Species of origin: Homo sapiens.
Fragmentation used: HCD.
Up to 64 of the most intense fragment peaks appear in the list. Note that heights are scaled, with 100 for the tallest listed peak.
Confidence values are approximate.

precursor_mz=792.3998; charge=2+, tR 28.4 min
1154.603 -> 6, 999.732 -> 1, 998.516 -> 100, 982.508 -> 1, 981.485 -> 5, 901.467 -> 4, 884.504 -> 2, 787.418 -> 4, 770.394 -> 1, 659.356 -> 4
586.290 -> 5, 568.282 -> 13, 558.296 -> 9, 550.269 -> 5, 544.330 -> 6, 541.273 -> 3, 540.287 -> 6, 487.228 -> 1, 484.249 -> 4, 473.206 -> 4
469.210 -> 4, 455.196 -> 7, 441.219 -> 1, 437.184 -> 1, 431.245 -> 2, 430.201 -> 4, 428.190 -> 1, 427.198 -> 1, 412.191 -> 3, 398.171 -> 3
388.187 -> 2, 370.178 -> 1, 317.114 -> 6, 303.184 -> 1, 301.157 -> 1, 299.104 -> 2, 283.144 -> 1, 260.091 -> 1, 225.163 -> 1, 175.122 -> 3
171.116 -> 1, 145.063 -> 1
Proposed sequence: LGSGDGVPNQDLQQR (99%)
PTMs: none
Chemical formula: C64H106N22O25
Mass error: +9.5 ppm
Source protein: Testis-specific protein 10-interacting protein (TSGA10IP, Q3SY00)
Residues: 52-66
Organism: Homo sapiens
Residues whose order the peaks leave open: L1-G2, S3-D5
Matched peaks:
y1	175.122
y2	303.184
y3	431.245
y4	544.330
y5	659.356
y6	787.418
y7	901.467
y8	998.516
y10	1154.603
b2	171.116
b5	430.201
b6	487.228
b7	586.290
y6-NH3	770.394
y8-NH3	981.485
y9-H2O²⁺	540.287
b5-H2O	412.191
b6-H2O	469.210
b7-H2O	568.282
a7	558.296
int GS	145.063
int SGD	260.091
int GSGD	317.114
int PNQD	455.196